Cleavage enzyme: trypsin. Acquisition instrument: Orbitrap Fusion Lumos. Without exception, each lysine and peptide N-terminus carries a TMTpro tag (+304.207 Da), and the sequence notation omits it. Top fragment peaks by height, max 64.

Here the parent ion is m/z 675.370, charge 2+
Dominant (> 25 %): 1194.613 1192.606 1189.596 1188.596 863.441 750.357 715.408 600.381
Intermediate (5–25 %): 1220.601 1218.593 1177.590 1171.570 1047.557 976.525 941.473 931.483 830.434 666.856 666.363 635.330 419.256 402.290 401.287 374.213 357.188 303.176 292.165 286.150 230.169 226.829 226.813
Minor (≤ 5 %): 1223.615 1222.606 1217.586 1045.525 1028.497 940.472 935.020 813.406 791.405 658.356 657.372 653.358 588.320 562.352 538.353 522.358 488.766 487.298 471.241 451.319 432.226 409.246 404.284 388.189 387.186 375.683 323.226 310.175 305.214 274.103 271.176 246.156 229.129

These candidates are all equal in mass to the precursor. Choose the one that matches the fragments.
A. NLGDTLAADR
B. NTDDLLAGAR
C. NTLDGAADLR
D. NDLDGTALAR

B - NTDDLLAGAR.

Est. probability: 0.99
Peak identities: 229.13 y2-NH3, 246.16 y2, 286.15 y3-NH3, 303.18 y3, 305.21 cleaved tag, 357.19 y4-NH3, 374.21 y4, 419.26 b1, 487.30 y5, 600.38 y6, 635.33 b3, 666.36 prec-H2O^2, 666.86 prec-NH3^2, 715.41 y7, 750.36 b4, 813.41 y8-NH3, 830.43 y8, 863.44 b5, 931.48 y9, 976.53 b6, 1047.56 b7